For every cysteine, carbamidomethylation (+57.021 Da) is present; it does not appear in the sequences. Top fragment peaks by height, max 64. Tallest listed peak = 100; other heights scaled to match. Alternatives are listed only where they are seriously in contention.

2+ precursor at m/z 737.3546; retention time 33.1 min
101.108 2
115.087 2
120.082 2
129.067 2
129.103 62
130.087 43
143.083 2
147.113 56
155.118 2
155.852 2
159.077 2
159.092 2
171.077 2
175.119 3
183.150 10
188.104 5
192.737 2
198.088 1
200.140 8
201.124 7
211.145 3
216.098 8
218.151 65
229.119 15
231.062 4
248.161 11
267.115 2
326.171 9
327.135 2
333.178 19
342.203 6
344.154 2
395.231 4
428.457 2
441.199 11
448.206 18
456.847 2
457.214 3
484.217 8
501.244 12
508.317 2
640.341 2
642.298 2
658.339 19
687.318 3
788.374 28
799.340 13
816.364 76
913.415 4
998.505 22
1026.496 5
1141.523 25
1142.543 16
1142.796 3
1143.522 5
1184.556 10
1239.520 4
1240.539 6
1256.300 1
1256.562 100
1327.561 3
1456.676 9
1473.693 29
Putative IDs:
1) NTERWEPIDDAK	99%
Bond coverage: 9 of 11 | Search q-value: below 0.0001 | Protein match: NAD nucleotidase (nadN, A0AAE6ISJ6) | Residues: 518-529
Explained peaks:
101.108 2 immonium K
115.087 2 ?
120.082 2 ?
129.067 2 ?
129.103 62 y1-18
130.087 43 y1-17
143.083 2 ?
147.113 56 y1
155.118 2 ?
155.852 2 ?
159.077 2 ?
159.092 2 immonium W
171.077 2 ?
175.119 3 ?
183.150 10 int PI-28
188.104 5 a2
192.737 2 ?
198.088 1 b2-18
200.140 8 y2-18
201.124 7 y2-17
211.145 3 int PI
216.098 8 b2
218.151 65 y2
229.119 15 int ID
231.062 4 int DD
248.161 11 ?
267.115 2 ?
326.171 9 int PID
327.135 2 b3-18
333.178 19 y3
342.203 6 ?
344.154 2 ?
395.231 4 ?
428.457 2 ?
441.199 11 int PIDD
448.206 18 y4
456.847 2 ?
457.214 3 b7^2+
484.217 8 b4-17
501.244 12 b4
508.317 2 ?
640.341 2 y6-18
642.298 2 ?
658.339 19 y6
687.318 3 b5
788.374 28 a6
799.340 13 b6-17
816.364 76 b6
913.415 4 b7
998.505 22 a8
1026.496 5 b8
1141.523 25 b9
1142.543 16 ?
1142.796 3 ?
1143.522 5 ?
1184.556 10 ?
1239.520 4 b10-17
1240.539 6 ?
1256.300 1 ?
1256.562 100 b10
1327.561 3 ?
1456.676 9 ?
1473.693 29 precursor

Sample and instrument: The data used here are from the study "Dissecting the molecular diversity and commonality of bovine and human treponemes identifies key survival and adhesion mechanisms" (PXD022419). Experimental condition: material: cell pellet. Proteins were subjected to digestion with trypsin. Note that the instrument was Q Exactive.